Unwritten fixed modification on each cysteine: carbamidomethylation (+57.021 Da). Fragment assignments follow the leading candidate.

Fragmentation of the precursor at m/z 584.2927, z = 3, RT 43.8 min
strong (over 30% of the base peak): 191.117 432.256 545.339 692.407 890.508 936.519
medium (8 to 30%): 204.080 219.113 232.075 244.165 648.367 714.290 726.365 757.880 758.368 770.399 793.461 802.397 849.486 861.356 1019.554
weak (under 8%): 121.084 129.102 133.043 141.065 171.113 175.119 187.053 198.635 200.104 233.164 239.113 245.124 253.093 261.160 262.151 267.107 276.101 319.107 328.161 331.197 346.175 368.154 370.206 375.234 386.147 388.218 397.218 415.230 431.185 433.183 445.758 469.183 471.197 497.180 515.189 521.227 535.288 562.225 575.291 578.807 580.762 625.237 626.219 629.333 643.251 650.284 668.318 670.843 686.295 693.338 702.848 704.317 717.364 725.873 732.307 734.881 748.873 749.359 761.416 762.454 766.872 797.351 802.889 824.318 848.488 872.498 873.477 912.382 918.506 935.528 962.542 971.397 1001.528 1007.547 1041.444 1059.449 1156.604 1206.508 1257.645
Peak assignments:
175.119,y1 +R
262.151,y2 +S
375.234,y3 +I
432.256,y4 +G
545.339,y5 +L
692.407,y6 +F
793.461,y7 +T
890.508,y8 +P
445.758,y8 2+
1019.554,y9 +E
1156.604,y10 +H
578.807,y10 2+
1257.645,y11 +T
629.333,y11 2+
702.848,y12 2+ +M(ox)
766.872,y13 2+ +Q
802.397,y14 2+ +A
219.113,b2 +FA
732.307,b6
861.356,b7 +E
431.185,b7 2+
1059.449,b9 +PT
1206.508,b10 +F
245.124,y2-NH3
415.230,y4-NH3
872.498,y8-H2O
873.477,y8-NH3
1001.528,y9-H2O
734.881,y13-CH4SO 2+
757.880,y13-H2O 2+
758.368,y13-NH3 2+
770.399,y14-CH4SO 2+
668.318,b6-CH4SO
797.351,b7-CH4SO
471.197,b8-NH3 2+
1041.444,b9-H2O
521.227,b9-H2O 2+
191.117,a2
704.317,a6
171.113,LG internal
200.104,AQ internal
233.164,FL-CO internal
239.113,TH internal
261.160,FL internal
267.107,HE internal
276.101,QM(ox) internal
346.175,PTF internal
368.154,THE internal
386.147,M(ox)TH internal
515.189,M(ox)THE internal
Peptide: FAQM(ox)THEPTFLGISR
Confidence in the match: 99%
Alternatives: none found
Formula: C78H119N21O23S
Calculated mass: 1749.8508 Da
Precursor error: +3.1 ppm
Share of listed intensity explained: 67%
Backbone bonds with an ion: 14 of 14
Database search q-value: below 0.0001
Protein: Uncharacterized protein (SMACR_06049, A0A8S8ZIT9)
Protein's organism: Sordaria macrospora
Residues the ladder does not order: none
Probable co-eluting peptide: CASSLLFGSPK [z=2] - b2 232.075, y2 244.165, b3 319.107, y3 331.197, y4 388.218, y5 535.288, y6 648.367, y8 848.488

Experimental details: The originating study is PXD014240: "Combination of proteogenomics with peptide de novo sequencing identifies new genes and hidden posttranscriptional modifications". The sample was prepared from Sordaria macrospora. Sample conditions: strain: R19027 (wild type); genotype: wild type; genome: PRJNA391581; material: mycelium; time: 7 days; medium: BMM liquid medium; method: trypsin digestion, pH 8. Protease for the digest: trypsin.